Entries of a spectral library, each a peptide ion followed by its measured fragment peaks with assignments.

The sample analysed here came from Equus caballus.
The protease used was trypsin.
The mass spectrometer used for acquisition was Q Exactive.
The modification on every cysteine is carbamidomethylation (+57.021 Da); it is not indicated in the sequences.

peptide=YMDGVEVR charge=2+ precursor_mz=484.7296
101.071	3	?
102.055	3	imm. E
104.053	5	imm. M
107.049	3	?
110.072	4	?
112.087	2	imm. R-NH3
115.087	2	?
116.071	4	?
119.049	8	?
120.081	5	?
129.102	5	internal GV-CO
136.076	100	imm. Y
147.044	3	?
157.097	2	internal GV
158.092	7	y1-NH3
164.071	3	?
174.091	8	?
175.119	19	y1
187.144	2	?
197.129	6	?
201.123	2	internal VE-CO
215.139	12	?
219.113	59	?
229.118	2	internal VE
255.145	6	?
257.161	3	y2-NH3
267.116	19	a2
272.124	4	internal DGV
272.172	8	?
274.187	20	y2
299.139	3	?
368.193	2	?
400.230	5	?
401.167	3	internal DGVE
403.230	3	y3
559.320	24	y5
563.293	10	?
674.347	28	y6
726.357	9	?
805.387	9	y7
Certainty: high

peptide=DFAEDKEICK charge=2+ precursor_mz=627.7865
110.072	7	?
120.081	42	imm. F
129.102	29	y1-H2O
130.065	5	?
130.086	16	y1-NH3
133.043	13	imm. C(cam)
136.076	6	?
147.113	17	y1
173.092	5	internal AE-CO
175.087	13	?
175.119	6	?
201.087	3	internal AE
217.098	5	?
235.108	100	a2
244.129	6	internal DK
263.103	39	b2
289.133	3	y2-H2O
307.144	25	y2
316.114	5	internal AED
334.139	10	b3
373.172	3	internal EDK
420.228	7	y3
429.244	5	?
452.216	6	y7-H2O^2
452.371	7	?
496.739	7	y8^2
549.270	7	y4
573.251	7	?
677.365	8	y5
686.334	7	?
792.388	9	y6
921.431	9	y7
992.470	12	y8
Certainty: high